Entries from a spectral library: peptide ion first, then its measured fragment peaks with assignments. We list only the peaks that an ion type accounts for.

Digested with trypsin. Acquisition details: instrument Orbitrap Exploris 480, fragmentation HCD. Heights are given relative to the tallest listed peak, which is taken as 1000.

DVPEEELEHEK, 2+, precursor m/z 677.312
110.0712[204][imm H] 129.1022[385][y1-H2O] 130.0863[51][y1-NH3] 147.1128[86][y1] 187.1078[644][a2]
199.1079[252][PE-CO internal] 215.1029[84][b2] 227.1030[284][PE internal] 258.1448[47][y2-H2O] 267.1092[52][EH internal]
276.1557[59][y2] 356.1454[101][PEE internal] 413.2139[183][y3] 485.1881[67][PEEE internal] 542.2581[103][y4]
561.2620[182][y9-H2O^2] 570.2643[1000][y9^2] 655.3429[106][y5] 727.3139[63][PEEELE internal] 784.3836[128][y6]
895.4172[94][y7-H2O] 913.4269[488][y7] 1024.4535[79][y8-H2O] 1042.4689[344][y8] 1121.5162[40][y9-H2O]
1139.5228[373][y9]
P(correct): 99%

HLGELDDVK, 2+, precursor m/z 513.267
110.0711[1000][imm H] 129.1021[342][y1-H2O] 130.0861[277][y1-NH3] 147.1126[520][y1] 171.1127[17][LG internal]
187.0714[43][GE internal] 223.1554[695][a2] 228.1709[52][y2-H2O] 229.1553[17][y2-NH3] 231.0616[22][DD internal]
246.1815[502][y2] 251.1505[624][b2] 290.1615[41][b3-H2O] 300.1556[82][LGE internal] 308.1720[33][b3]
344.1450[65][LDD internal] 361.2082[111][y3] 409.2195[24][a4] 415.1815[37][GELD internal] 437.2140[113][b4]
476.2354[64][y4] 504.2597[16][precursor-H2O^2] 522.3039[26][a5] 550.2977[70][b5] 589.3188[74][y5]
647.3165[19][b6-H2O] 665.3257[112][b6] 718.3607[22][y6] 757.3711[19][y7-H2O] 762.3409[61][b7-H2O]
775.3824[467][y7] 780.3513[507][b7] 851.4247[55][a8] 879.4185[57][b8] 888.4663[252][y8]
P(correct): 99%

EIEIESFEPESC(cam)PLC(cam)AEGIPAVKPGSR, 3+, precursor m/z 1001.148
120.0808[95][imm F] 175.1190[72][y1] 215.1393[517][a2] 225.1236[233][b2-H2O] 227.1028[53][EP internal]
243.1344[367][b2] 277.1188[51][FE internal] 314.1356[54][PES internal] 346.1412[53][ESF-H2O internal] 354.1663[261][b3-H2O]
364.1496[43][ESF internal] 371.1745[49][C(cam)PL internal] 372.1767[513][b3] 406.2431[152][y8^2] 416.2253[657][y4]
467.2505[105][b4-H2O] 474.1657[91][PESC(cam) internal] 485.2605[83][b4] 493.1920[46][ESFE internal] 544.3204[296][y5]
571.2568[55][PLC(cam)AE internal] 596.2919[39][b5-H2O] 614.3026[48][b5] 628.2756[46][PLC(cam)AEG internal] 643.3880[65][y6]
683.3250[41][b6-H2O] 684.3004[50][PESC(cam)PL internal] 701.3399[37][b6] 776.4191[137][y15^2] 811.4783[1000][y8]
856.4354[51][y16^2] 899.9509[100][y17^2] 924.5652[44][y9] 981.5840[204][y10] 1003.9934[39][y19-H2O^2]
1012.9978[693][y19^2] 1068.5139[87][y20-H2O^2] 1077.5211[123][y20^2] 1110.6268[111][y11] 1151.0538[72][y21^2]
1181.6656[152][y12] 1194.5710[115][y22^2] 1259.0912[136][y23^2] 1315.6362[53][y24^2] 1341.6964[142][y13]
1551.8328[209][y15]
P(correct): 99%